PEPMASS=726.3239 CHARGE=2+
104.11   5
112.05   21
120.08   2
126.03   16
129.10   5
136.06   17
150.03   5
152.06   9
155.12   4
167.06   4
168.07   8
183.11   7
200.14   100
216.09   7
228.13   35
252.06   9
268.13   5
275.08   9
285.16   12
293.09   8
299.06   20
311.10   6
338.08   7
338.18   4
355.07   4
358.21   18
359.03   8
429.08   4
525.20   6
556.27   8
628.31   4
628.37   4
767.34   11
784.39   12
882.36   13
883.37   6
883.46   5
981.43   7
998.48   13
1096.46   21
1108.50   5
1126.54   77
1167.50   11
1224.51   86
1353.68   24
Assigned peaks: 129.10 y1-H2O, 200.14 a2, 228.13 b2, 268.13 b3-NH3, 285.16 b3, 338.18 b4-H2O, 358.21 y4, 525.20 y5, 556.27 y6-H3PO4, 767.34 y7, 784.39 y8-H3PO4, 882.36 y8, 981.43 y9, 998.48 y10-H3PO4, 1096.46 y10, 1126.54 y12-H3PO4, 1167.50 y11, 1224.51 y12
Candidates: {"NIGADVDIES[+79.9663]PGGK": "near certain, 99%"}
Theoretical neutral mass: 1450.6341 Da
Precursor mass error: -0.6 ppm
Matched intensity: 66%
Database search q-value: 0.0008
From protein: PDZ domain-containing protein (A0A913X8C2)
Position in protein: 815-828
Stretches of unproven order: N1-I2, I8-E9, P11-K14

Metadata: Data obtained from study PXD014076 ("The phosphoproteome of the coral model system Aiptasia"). Sampled organism(s): Exaiptasia diaphana. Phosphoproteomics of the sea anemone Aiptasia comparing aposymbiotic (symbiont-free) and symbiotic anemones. Recorded for this sample: material: whole anemones; extract: TiO2 phosphopeptide enrichment after high pH fractionation. The digesting enzyme was trypsin. These are deconvoluted peaks, so an ion of higher charge, the precursor included, can appear at its 1+ m/z.